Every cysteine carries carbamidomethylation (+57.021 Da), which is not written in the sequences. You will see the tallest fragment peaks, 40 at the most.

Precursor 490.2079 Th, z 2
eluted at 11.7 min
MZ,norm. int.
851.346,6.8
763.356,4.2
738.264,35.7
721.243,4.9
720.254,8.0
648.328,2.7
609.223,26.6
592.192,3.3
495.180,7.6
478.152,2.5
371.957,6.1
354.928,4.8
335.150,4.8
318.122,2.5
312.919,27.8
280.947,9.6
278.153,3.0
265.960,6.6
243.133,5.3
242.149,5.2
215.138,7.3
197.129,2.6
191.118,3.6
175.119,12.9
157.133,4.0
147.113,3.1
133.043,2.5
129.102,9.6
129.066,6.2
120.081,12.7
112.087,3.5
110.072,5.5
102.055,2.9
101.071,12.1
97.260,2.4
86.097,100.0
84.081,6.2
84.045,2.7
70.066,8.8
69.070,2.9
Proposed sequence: GAIENCCR
Probability: 99%
Next best: none found
Mods: only the fixed ones; Calculated mass: 978.4011 Da; Error: +0.1 ppm; Matched intensity: 68%; Bonds covered: 6 of 7; Protein match: Insulin-like growth factor 2 mRNA-binding protein 1 (IGF2BP1, Q9NZI8); Position in protein: 331-338; Species: Homo sapiens; Observed mass: 978.401 Da
Ions assigned:
| m/z | ion |
|---|---|
| 86.097 | imm(L/I) |
| 738.264 | y5 |
| 609.223 | y4 |
| 175.119 | y1 |
| 101.071 | a2 |
| 720.254 | y5-H2O |
| 495.180 | y3 |
| 215.138 | internal IE-CO |
| 851.346 | y6 |
| 129.066 | b2 |
| 243.133 | internal IE |
| 242.149 | b3 |
| 721.243 | y5-NH3 |
| 335.150 | y2 |
| 112.087 | imm(R-NH3) |
| 592.192 | y4-NH3 |
| 102.055 | imm(E) |
| 84.045 | imm(E-H2O) |
| 133.043 | imm(C(cam)) |
| 318.122 | y2-NH3 |
| 478.152 | y3-NH3 |

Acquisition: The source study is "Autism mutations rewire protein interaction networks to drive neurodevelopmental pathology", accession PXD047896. Organism of origin: Homo sapiens. Recorded for this sample: method: Orbitrap Fusion Lumos, label-free. Protease for the digest: trypsin. MS/MS fragmentation: HCD.